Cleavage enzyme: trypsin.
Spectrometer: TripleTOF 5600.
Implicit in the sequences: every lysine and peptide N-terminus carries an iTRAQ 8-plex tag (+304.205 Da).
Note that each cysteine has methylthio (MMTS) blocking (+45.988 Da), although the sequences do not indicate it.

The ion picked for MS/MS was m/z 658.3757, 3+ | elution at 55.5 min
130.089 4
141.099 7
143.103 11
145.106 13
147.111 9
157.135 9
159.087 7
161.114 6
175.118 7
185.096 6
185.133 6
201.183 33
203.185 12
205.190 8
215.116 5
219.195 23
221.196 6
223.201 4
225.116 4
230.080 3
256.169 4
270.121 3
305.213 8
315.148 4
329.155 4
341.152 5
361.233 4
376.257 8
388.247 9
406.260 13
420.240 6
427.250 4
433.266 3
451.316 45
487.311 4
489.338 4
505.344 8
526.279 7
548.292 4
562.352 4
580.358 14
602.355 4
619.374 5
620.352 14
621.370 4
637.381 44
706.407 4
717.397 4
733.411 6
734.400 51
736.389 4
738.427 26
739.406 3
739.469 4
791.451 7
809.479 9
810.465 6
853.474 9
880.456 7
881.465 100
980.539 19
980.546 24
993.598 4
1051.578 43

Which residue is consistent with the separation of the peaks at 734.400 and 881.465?
Observed 147.065, residue mass 147.068, matched to phenylalanine (F).

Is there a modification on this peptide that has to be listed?
No, there is none to report.

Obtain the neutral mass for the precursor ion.
Subtract 1.00728 from the m/z and multiply the result by 3: 1972.105 Da.

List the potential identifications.
TVDNFVALATGEK, probability 99%

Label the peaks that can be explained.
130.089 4 ?
141.099 7 ?
143.103 11 ?
145.106 13 ?
147.111 9 ?
157.135 9 ?
159.087 7 ?
161.114 6 ?
175.118 7 ?
185.096 6 ?
185.133 6 ?
201.183 33 ?
203.185 12 ?
205.190 8 ?
215.116 5 ?
219.195 23 ?
221.196 6 ?
223.201 4 ?
225.116 4 ?
230.080 3 ?
256.169 4 ?
270.121 3 ?
305.213 8 whole tag
315.148 4 ?
329.155 4 ?
341.152 5 ?
361.233 4 ?
376.257 8 ?
388.247 9 ?
406.260 13 b1
420.240 6 ?
427.250 4 ?
433.266 3 ?
451.316 45 y1
487.311 4 b2-H2O
489.338 4 ?
505.344 8 ?
526.279 7 ?
548.292 4 ?
562.352 4 y2-H2O
580.358 14 y2
602.355 4 b3-H2O
619.374 5 y3-H2O
620.352 14 b3
621.370 4 ?
637.381 44 y3
706.407 4 a4
717.397 4 ?
733.411 6 ?
734.400 51 b4
736.389 4 ?
738.427 26 y4
739.406 3 ?
739.469 4 ?
791.451 7 y5-H2O
809.479 9 y5
810.465 6 ?
853.474 9 a5
880.456 7 ?
881.465 100 b5
980.539 19 b6
980.546 24 ?
993.598 4 y7
1051.578 43 b7

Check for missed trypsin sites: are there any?
None.

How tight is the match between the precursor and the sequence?
Error -1.9 ppm vs. calculated m/z 658.3770.

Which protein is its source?
Peptidyl-prolyl cis-trans isomerase B (PPIB, P23284), residues 72 to 84.

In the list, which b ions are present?
b1, b3, b4, b5, b6 and b7.